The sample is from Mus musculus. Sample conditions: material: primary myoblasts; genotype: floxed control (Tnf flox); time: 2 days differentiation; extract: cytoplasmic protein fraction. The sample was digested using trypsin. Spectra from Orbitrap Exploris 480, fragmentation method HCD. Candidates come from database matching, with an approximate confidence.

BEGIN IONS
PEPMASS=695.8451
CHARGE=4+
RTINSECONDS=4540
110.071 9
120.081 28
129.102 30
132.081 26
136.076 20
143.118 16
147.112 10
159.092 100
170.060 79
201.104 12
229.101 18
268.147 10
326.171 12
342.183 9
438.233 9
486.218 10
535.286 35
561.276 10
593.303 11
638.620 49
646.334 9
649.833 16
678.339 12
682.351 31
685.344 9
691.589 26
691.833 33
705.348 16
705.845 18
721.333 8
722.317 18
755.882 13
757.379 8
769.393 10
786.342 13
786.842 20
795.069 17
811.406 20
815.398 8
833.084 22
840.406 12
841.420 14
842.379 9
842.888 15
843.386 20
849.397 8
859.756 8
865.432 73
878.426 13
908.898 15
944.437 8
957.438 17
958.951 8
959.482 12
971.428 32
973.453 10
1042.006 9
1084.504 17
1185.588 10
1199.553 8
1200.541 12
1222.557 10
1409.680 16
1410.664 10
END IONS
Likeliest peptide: WPDLQSHHELKPLDIC(+57.02)EFPFGSK (prob. 0.99)
Chemical formula: C128H186N32O36S
Calculated monoisotopic mass: 2779.3428 Da
Error: +3.0 ppm
Intensity explained: 47%
Protein: Mothers against decapentaplegic homolog 5 (Smad5, P97454)
Protein positions: 95-117
Organism: Mus musculus
Ions assigned:
y1 147.112
y4 438.233
y5 535.286
y5(2+) 268.147
y6 682.351
y7 811.406
y8 971.428
y8(2+) 486.218
y9 1084.504
y10 1199.553
y12 1409.680
y12(2+) 705.348
y13(2+) 769.393
y17(3+) 685.344
y21(3+) 833.084
y22(3+) 865.432
y1-H2O 129.102
b14-NH3(2+) 840.406
p-NH3(4+) 691.589
int(PDL) 326.171
immonium H 110.071
immonium F 120.081
immonium W 159.092
y12(2+) isotope 705.845